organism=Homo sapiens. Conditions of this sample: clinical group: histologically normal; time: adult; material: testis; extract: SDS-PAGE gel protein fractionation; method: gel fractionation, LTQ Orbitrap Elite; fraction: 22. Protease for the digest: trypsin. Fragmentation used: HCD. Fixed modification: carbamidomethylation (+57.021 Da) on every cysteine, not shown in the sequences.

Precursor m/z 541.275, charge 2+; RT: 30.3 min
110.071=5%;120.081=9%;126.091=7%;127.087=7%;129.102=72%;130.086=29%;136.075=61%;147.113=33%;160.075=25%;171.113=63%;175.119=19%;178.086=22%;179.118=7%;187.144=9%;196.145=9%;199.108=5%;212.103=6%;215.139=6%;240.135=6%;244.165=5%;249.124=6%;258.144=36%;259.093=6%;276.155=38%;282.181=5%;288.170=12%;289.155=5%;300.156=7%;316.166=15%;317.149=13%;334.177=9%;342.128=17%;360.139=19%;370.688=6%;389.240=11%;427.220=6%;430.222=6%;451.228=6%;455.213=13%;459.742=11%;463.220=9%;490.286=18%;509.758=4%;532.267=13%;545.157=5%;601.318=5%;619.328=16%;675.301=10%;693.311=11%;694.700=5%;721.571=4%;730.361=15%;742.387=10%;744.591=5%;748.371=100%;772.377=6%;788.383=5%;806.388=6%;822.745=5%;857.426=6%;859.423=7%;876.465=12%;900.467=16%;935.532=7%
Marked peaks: y1-H2O (129.102) | y1-NH3 (130.086) | imm(Y) (136.075) | y1 (147.113) | a1 (178.086) | internal TI-CO (187.144) | internal TI (215.139) | y2-H2O (258.144) | internal EE (259.093) | y2 (276.155) | b2-H2O (316.166) | b2-NH3 (317.149) | b2 (334.177) | internal EET-H2O (342.128) | internal EET (360.139) | y3 (389.240) | y7-NH3++ (430.222) | b3 (463.220) | y4 (490.286) | precursor-H2O++ (532.267) | y5-H2O (601.318) | y5 (619.328) | b5-H2O (675.301) | b5 (693.311) | y6-H2O (730.361) | y6 (748.371) | b6-H2O (788.383) | b6 (806.388) | y7 (876.465)
ID: [+42.0106]-YKEETIEK [99%]
PTMs: acetylation on the N-terminus
Monoisotopic mass: 1080.5339 Da
Bonds covered: 7 of 7
Source protein: Large ribosomal subunit protein uL24 (RPL26, P61254)
Protein positions: 135-142
Organism: Homo sapiens
Observed mass: 1080.535 Da